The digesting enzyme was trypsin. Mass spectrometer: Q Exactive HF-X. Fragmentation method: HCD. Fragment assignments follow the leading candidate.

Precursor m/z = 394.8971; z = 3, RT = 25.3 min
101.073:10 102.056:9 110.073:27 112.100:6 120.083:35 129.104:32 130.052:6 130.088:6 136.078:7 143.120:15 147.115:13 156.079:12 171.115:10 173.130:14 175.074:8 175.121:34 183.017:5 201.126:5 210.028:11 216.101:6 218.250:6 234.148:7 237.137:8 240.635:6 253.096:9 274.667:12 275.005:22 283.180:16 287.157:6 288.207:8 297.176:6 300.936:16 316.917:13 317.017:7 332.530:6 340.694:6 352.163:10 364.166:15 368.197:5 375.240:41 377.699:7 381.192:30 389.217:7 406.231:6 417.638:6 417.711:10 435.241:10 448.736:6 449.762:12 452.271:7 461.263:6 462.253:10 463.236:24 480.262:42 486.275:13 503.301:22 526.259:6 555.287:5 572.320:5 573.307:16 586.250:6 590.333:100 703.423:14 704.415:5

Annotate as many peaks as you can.
y1	175.121
y2	288.207
y3	375.240
y4	503.301
y5	590.333
y6	703.423
b3	381.192
b4	480.262
b4(2+)	240.635
b5(2+)	297.176
b6(2+)	340.694
y4-NH3	486.275
y5-H2O	572.320
y5-NH3	573.307
y5-NH3(2+)	287.157
b3-NH3	364.166
b4-H2O	462.253
b4-NH3	463.236
precursor-NH3(3+)	389.217
int IS-CO	173.130
int IS	201.126
int SQ	216.101
int HV	237.137
int DH	253.096
int DHV	352.163
imm(Q)	101.073
imm(H)	110.073

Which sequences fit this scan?
  KDHVISQSIR | 99%

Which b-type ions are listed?
b3, b4, b5 and b6.

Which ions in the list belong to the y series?
y1, y2, y3, y4, y5 and y6.